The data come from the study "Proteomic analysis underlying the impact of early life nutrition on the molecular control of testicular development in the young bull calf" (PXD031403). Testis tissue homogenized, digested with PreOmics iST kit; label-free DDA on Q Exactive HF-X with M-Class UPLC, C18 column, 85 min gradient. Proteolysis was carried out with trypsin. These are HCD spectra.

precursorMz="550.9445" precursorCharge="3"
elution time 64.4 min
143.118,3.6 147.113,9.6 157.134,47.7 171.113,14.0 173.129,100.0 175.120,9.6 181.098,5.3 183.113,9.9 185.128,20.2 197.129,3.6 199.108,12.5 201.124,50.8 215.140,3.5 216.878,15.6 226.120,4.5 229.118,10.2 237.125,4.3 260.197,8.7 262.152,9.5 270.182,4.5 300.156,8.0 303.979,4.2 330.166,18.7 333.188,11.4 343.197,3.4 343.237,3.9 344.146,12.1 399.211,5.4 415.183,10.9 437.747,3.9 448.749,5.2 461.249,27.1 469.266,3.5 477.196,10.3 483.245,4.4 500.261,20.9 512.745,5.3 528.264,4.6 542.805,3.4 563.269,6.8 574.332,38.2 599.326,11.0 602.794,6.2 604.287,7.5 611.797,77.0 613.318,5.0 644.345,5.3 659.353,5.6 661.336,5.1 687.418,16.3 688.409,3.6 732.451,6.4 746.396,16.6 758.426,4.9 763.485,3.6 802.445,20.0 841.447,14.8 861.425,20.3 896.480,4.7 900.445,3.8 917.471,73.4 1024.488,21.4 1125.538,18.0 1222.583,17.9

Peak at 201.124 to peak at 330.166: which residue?
The interval measures 129.042 and matches glutamate (E), residue mass 129.043.

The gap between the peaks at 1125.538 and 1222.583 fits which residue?
Measured gap 97.045 versus residue mass 97.053: a match to proline (P).

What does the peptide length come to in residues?
A total of 14 residues.

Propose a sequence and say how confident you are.
TVEVPTYDFVTHSR
Certainty: 0.99
Not ruled out: none in contention

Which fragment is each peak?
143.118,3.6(unknown) 147.113,9.6(unknown) 157.134,47.7(unknown) 171.113,14.0(PT-CO internal) 173.129,100.0(a2) 175.120,9.6(y1) 181.098,5.3(PT-H2O internal) 183.113,9.9(b2-H2O) 185.128,20.2(unknown) 197.129,3.6(VP internal) 199.108,12.5(PT internal) 201.124,50.8(b2) 215.140,3.5(unknown) 216.878,15.6(unknown) 226.120,4.5(unknown) 229.118,10.2(VE internal) 237.125,4.3(unknown) 260.197,8.7(unknown) 262.152,9.5(y2) 270.182,4.5(unknown) 300.156,8.0(unknown) 303.979,4.2(unknown) 330.166,18.7(b3) 333.188,11.4(unknown) 343.197,3.4(unknown) 343.237,3.9(unknown) 344.146,12.1(unknown) 399.211,5.4(y3) 415.183,10.9(unknown) 437.747,3.9(unknown) 448.749,5.2(unknown) 461.249,27.1(unknown) 469.266,3.5(unknown) 477.196,10.3(PTYD internal) 483.245,4.4(unknown) 500.261,20.9(y4) 512.745,5.3(y8²⁺) 528.264,4.6(unknown) 542.805,3.4(unknown) 563.269,6.8(y9²⁺) 574.332,38.2(unknown) 599.326,11.0(y5) 602.794,6.2(y10-H2O²⁺) 604.287,7.5(unknown) 611.797,77.0(y10²⁺) 613.318,5.0(unknown) 644.345,5.3(unknown) 659.353,5.6(unknown) 661.336,5.1(y11²⁺) 687.418,16.3(unknown) 688.409,3.6(unknown) 732.451,6.4(unknown) 746.396,16.6(y6) 758.426,4.9(unknown) 763.485,3.6(unknown) 802.445,20.0(unknown) 841.447,14.8(unknown) 861.425,20.3(y7) 896.480,4.7(unknown) 900.445,3.8(unknown) 917.471,73.4(unknown) 1024.488,21.4(y8) 1125.538,18.0(y9) 1222.583,17.9(y10)

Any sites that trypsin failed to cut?
None were missed.